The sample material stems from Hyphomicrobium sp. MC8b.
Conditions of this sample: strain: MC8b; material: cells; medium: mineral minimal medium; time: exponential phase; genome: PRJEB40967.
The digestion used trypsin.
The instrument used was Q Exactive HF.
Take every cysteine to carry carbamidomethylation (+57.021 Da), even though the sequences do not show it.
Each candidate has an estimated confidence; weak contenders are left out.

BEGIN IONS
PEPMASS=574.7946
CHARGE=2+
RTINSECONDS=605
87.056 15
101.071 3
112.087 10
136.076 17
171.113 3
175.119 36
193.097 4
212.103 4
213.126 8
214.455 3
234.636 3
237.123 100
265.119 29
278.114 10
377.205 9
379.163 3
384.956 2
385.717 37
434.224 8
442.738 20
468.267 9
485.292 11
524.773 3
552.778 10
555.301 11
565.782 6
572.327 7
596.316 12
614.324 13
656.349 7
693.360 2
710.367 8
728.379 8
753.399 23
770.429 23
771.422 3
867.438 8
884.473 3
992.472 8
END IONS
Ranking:
1) TYNPTSPGRR (prob. 99%)
Molecular formula: C48H77N17O16 | Calculated monoisotopic mass: 1147.5734 Da | Precursor error: +1.1 ppm | Measured neutral mass: 1147.575 Da
Matched peaks: [(175.119, "y1"), (485.292, "y4"), (572.327, "y5"), (770.429, "y7"), (385.717, "y7++"), (884.473, "y8"), (442.738, "y8++"), (265.119, "b2"), (379.163, "b3"), (468.267, "y4-NH3"), (555.301, "y5-NH3"), (656.349, "y6-NH3"), (753.399, "y7-NH3"), (377.205, "y7-NH3++"), (867.438, "y8-NH3"), (434.224, "y8-NH3++"), (237.123, "a2"), (212.103, "NP internal"), (278.114, "YN internal"), (596.316, "PTSPGR internal"), (87.056, "immonium N"), (112.087, "immonium R-NH3"), (136.076, "immonium Y")]